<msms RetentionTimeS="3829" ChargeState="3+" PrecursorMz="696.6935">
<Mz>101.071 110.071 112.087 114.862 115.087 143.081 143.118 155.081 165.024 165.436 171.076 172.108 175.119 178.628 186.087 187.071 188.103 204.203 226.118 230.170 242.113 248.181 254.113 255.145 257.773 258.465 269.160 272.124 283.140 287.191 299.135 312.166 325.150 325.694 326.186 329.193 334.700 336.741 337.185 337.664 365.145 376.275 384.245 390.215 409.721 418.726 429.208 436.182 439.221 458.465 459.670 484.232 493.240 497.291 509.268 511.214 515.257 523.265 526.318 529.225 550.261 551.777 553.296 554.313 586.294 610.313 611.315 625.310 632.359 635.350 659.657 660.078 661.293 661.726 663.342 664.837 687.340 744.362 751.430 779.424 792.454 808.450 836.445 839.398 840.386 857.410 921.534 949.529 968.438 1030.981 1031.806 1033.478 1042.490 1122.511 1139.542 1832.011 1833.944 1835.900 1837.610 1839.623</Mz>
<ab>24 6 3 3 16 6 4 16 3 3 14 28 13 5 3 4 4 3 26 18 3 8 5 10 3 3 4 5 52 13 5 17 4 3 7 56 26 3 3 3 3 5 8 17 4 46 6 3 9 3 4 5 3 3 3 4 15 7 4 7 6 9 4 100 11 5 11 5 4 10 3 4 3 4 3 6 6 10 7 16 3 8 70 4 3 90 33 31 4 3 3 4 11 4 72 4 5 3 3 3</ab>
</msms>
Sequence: [+229.1629]-GPP[+15.9949]GPQGLPGQP[+15.9949]GTAGEPGR
ID confidence: 75%
Precursor neutral mass: 2087.059 Da
Peak annotations: b4 (554.313); y9 (857.410); y12 (1139.542); b7 (836.445); y3 (329.193); int. GPQ (283.140); a8 (921.534); b8 (949.529); int. PQ (226.118); Imm-Q (101.071); intact tag (230.170); y3-NH3 (312.166); b6 (779.424); int. GP (155.081); y5 (515.257); int. P[+15.9949]G (171.076); b1 (287.191); y1 (175.119); y6 (586.294); y11 (1042.490); y8 (744.362); a7 (808.450); b2 (384.245); int. P[+15.9949]GTAGE (529.225); a6 (751.430); y7 (687.340); int. PP[+15.9949]GPQG (550.261); int. P[+15.9949]G-CO (143.081); y9^2 (429.208); y10-H2O^2 (484.232); int. GQP[+15.9949] (299.135); int. P[+15.9949]GT (272.124); int. P[+15.9949]GT-H2O (254.113); y12-NH3 (1122.511); y9-H2O (839.398); a4 (526.318); int. GE (187.071); y10-NH3 (968.438); Imm-R-NH3 (112.087); y10^2 (493.240); y9-NH3 (840.386); b3 (497.291); int. QP[+15.9949] (242.113); int. QG (186.087)

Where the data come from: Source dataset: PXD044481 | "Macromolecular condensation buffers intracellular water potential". Source species: Mus musculus. Recorded for this sample: material: primary lung fibroblasts; tmt channels: control, hypoosmotic, hyperosmotic, low temperature, high temperature (duplicates) mixed in one run. The sample was digested using trypsin. The spectra come from Q Exactive, and fragmentation was by HCD.